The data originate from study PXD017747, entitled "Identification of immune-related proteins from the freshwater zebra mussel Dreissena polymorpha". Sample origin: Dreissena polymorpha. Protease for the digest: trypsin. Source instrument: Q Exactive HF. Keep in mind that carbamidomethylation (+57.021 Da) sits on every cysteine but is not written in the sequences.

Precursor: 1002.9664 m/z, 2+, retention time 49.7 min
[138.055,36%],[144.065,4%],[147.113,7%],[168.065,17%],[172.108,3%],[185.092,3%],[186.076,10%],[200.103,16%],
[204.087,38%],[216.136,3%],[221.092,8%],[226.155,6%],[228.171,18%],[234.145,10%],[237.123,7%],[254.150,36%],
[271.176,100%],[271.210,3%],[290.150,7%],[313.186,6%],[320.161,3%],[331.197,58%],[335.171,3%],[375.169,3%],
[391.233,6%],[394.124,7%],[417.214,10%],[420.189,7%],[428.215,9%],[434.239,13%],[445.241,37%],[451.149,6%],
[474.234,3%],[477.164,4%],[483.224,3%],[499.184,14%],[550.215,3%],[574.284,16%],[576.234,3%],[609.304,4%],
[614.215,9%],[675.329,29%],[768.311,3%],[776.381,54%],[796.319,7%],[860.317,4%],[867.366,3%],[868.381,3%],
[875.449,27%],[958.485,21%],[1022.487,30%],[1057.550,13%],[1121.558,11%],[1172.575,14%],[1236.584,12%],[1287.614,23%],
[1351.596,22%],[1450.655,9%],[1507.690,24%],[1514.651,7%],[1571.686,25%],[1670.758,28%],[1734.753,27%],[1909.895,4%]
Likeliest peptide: VK(+43.01)YGYDDVM(+15.99)VTTENPSK
Confidence: high
Also possible: none
Calculated monoisotopic mass: 2003.9146 Da | Bond coverage: 15 of 16 | Protein match: Vitellogenin domain-containing protein (DPMN_192633, A0A9D4BFA6) | Residues: 961-977 | Measured neutral mass: 2003.918 Da
Labelled peaks: 271.176 [b2], 331.197 [y3], 776.381 [y7], 445.241 [y4], 254.150 [b2-NH3], 1022.487 [y9], 675.329 [y6], 1670.758 [y15-CH4SO], 875.449 [y8], 1734.753 [y15], 1571.686 [y14], 1507.690 [y14-CH4SO], 1287.614 [y12-CH4SO], 1351.596 [y12], 958.485 [y9-CH4SO], 574.284 [y5], 1172.575 [y11-CH4SO], 499.184 [int YGYD], 434.239 [b3], 1057.550 [y10-CH4SO], 1236.584 [y11], 1121.558 [y10], 234.145 [y2], 417.214 [b3-NH3], 428.215 [y4-NH3], 221.092 [int YG], 147.113 [y1], 1514.651 [y13], 394.124 [int YDD], 313.186 [y3-H2O], 451.149 [int GYDD], 477.164 [int DDVM(+15.99)], 185.092 [int PS], 474.234 [b4-NH3], 335.171 [int K(+43.01)Y], 483.224 [b8-H2O 2+], 216.136 [y2-H2O]